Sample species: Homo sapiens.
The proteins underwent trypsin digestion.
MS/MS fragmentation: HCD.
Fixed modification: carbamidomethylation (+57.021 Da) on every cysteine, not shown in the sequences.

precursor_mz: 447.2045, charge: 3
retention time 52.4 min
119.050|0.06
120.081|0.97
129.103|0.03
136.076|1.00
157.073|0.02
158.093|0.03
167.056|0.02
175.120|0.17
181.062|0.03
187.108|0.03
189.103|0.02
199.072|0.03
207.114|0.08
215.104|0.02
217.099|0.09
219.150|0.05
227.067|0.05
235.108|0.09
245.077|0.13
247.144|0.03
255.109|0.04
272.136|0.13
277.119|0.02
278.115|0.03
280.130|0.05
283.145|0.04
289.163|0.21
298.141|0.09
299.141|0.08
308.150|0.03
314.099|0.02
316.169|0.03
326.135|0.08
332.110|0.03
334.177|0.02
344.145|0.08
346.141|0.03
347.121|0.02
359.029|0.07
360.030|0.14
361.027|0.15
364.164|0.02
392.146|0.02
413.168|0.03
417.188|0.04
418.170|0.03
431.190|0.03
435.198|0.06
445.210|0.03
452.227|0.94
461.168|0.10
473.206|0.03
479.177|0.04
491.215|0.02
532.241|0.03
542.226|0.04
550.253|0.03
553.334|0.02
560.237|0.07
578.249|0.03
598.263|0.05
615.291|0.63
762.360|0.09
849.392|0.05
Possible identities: {"EDVFSFYYNR": 0.99}
Modified residues: none; Formula: C63H82N14O19; Explained intensity: 79%; Bond coverage: 8 of 9; Protein match: Renin (REN, P00797); Protein's organism: Homo sapiens
Identified fragments: 175.120 y1; 289.163 y2; 452.227 y3; 615.291 y4; 308.150 y4^2+; 762.360 y5; 849.392 y6; 245.077 b2; 344.145 b3; 491.215 b4; 578.249 b5; 158.093 y1-NH3; 272.136 y2-NH3; 435.198 y3-NH3; 598.263 y4-NH3; 227.067 b2-H2O; 326.135 b3-H2O; 473.206 b4-H2O; 560.237 b5-H2O; 550.253 a5; 187.108 int. DV-CO; 207.114 int. FS-CO; 215.104 int. DV; 217.099 int. FS-H2O; 219.150 int. VF-CO; 235.108 int. FS; 247.144 int. VF; 278.115 int. YN; 316.169 int. VFS-H2O; 334.177 int. VFS; 120.081 immonium F; 136.076 immonium Y